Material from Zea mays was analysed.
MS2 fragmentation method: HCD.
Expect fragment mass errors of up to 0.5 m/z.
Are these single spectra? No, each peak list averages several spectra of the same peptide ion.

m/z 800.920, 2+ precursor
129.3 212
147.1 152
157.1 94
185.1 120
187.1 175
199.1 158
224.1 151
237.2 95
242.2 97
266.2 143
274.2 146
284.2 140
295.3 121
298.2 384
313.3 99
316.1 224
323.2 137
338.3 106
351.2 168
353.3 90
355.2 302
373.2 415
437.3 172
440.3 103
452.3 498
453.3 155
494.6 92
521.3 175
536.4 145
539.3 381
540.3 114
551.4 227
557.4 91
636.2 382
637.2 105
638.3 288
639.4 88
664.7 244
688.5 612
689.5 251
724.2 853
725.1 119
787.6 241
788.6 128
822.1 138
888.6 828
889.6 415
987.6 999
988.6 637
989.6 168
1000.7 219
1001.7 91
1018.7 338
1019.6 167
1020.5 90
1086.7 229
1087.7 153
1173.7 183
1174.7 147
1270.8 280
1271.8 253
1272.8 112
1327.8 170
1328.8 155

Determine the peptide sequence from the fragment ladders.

The 2+ precursor ion, m/z 800.920, has neutral mass 1599.825 Da.

With water plus a proton (19.018) as the starting point, the y ladder from the C-terminus reads:
y1 147.1: +128.1 = K/Q
y3 351.2: +204.1 = possibly C + T, or F + G, or G + M(+15.99)
y4 452.3: +101.1 = T
y5 551.4: +99.1 = V
y6 688.5: +137.1 = H
y7 787.6: +99.1 = V
y8 888.6: +101.0 = T
y9 987.6: +99.0 = V
y10 1086.7: +99.1 = V
y11 1173.7: +87.0 = S
y12 1270.8: +97.1 = P
y13 1327.8: +57.0 = G
Step from the last y ion to MH+: 273.0 = possibly S + W

What the steps support is [gap 273.0]GPSVVTVHVT[gap 204.1](K/Q); they leave the rest open.

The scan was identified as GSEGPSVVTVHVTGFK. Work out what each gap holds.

273.0: GSE, 273.096 by calculation
204.1: GF, 204.090 by calculation
Total: 1599.826 Da calculated, 1599.825 Da from the precursor.

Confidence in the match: 99%
Fragment assignments: [(147.1, "y1"), (274.2, "b3"), (351.2, "y3"), (452.3, "y4"), (453.3, "y4 isotope"), (494.6, "y9^2+"), (551.4, "y5"), (636.2, "y12^2+"), (664.7, "y13^2+"), (688.5, "y6"), (689.5, "y6 isotope"), (787.6, "y7"), (788.6, "y7 isotope"), (888.6, "y8"), (889.6, "y8 isotope"), (987.6, "y9"), (988.6, "y9 isotope"), (1086.7, "y10"), (1087.7, "y10 isotope"), (1173.7, "y11"), (1174.7, "y11 isotope"), (1270.8, "y12"), (1271.8, "y12 isotope"), (1327.8, "y13"), (1328.8, "y13 isotope")]